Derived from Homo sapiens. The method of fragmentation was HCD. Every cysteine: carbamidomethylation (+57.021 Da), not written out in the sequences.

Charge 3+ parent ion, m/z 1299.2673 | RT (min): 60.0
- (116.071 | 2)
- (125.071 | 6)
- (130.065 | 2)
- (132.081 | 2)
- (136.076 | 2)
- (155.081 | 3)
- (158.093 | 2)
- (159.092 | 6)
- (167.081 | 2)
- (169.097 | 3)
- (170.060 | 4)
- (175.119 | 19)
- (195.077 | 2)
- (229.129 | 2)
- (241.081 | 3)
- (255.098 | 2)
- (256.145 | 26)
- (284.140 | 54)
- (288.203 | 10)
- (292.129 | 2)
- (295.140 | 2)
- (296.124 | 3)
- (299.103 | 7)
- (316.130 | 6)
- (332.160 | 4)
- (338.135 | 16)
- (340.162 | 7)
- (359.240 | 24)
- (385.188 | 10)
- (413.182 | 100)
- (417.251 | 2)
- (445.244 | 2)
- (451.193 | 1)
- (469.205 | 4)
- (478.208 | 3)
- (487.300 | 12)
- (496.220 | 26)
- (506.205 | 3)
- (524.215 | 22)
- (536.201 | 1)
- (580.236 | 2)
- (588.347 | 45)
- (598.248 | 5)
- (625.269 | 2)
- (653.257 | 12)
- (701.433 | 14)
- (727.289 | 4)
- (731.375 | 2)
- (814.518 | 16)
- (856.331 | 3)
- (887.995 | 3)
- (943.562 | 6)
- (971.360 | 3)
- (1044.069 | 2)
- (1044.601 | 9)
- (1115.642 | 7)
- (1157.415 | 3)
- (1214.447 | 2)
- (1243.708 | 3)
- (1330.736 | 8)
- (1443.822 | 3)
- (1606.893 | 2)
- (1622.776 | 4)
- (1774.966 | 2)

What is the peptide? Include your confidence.
[-17.0265]-QEPWEPGGQEEEEDGEGGPTPAYLSQATELITQALR, secure, 99%

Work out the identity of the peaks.
175.119 -> y1, 288.203 -> y2, 359.240 -> y3, 487.300 -> y4, 588.347 -> y5, 701.433 -> y6, 814.518 -> y7, 943.562 -> y8, 1044.601 -> y9, 1115.642 -> y10, 1243.708 -> y11, 1330.736 -> y12, 1443.822 -> y13, 1606.893 -> y14, 1774.966 -> y16, 887.995 -> y16^2, 1044.069 -> y20^2, 241.081 -> b2, 338.135 -> b3, 524.215 -> b4, 653.257 -> b5, 158.093 -> y1-NH3, 506.205 -> b4-H2O, 496.220 -> a4, 155.081 -> internal PG, 169.097 -> internal PA, 256.145 -> internal PW-CO, 284.140 -> internal PW, 316.130 -> internal WE, 332.160 -> internal PAY, 340.162 -> internal PGGQ, 413.182 -> internal EPW, 445.244 -> internal PAYL, 469.205 -> internal PGGQE, 598.248 -> internal PGGQEE, 136.076 -> imm. Y, 159.092 -> imm. W

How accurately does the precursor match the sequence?
The m/z calculates to 1299.2642, so the error is +2.4 ppm.